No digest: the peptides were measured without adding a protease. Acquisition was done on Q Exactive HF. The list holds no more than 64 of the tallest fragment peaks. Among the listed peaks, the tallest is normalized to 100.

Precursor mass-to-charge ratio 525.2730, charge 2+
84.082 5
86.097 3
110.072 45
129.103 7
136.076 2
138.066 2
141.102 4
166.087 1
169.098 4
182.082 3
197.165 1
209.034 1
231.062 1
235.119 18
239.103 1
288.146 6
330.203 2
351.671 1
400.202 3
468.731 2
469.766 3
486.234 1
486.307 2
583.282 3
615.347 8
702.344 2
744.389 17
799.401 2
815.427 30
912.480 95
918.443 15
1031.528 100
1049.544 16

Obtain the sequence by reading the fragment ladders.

Charge 2+ and m/z 525.2730 put the neutral mass of the precursor at 1048.531 Da.

Stepping through the y ions from the C-terminus, beginning from water plus a proton (19.018):
y? 330.203: +311.185 = an unassigned stretch
y? 486.307: +156.104 = R
y? 615.347: +129.040 = E
y? 744.389: +129.042 = E
y? 815.427: +71.038 = A
y? 912.480: +97.053 = P
Mass difference, last y ion to MH+: 137.06 = H

The b ions, taken from the N-terminus, build up from a proton (1.007):
b2 235.119: +234.112 = a gap that fits A + Y, or F + S, or H + P (order open)
b? 918.443: +683.324 = an unassigned stretch
MH+ - H2O - last b ion: 113.09 = L/I

Between the cleavages of b 918.443 and y 330.203, by the precursor mass: 198.10 = a gap that fits P + T (order open)

Partial sequence: HPAEER[198.10]L. L = Leu or Ile.

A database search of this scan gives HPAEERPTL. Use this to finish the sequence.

PT weighs 198.100, for the gap of 198.10.
Its calculated mass is 1048.530 Da, and the precursor gives 1048.531.

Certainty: 0.99
Peak identities: {"912.480": "y8", "110.072": "immonium H", "815.427": "y7", "235.119": "b2", "744.389": "y6", "1049.544": "precursor", "918.443": "b8", "615.347": "y5", "288.146": "b3-H2O", "141.102": "int PA-CO", "169.098": "int PA", "86.097": "immonium L/I", "583.282": "int PAEER", "486.307": "y4", "330.203": "y3", "486.234": "int AEER", "351.671": "b6-H2O(2+)"}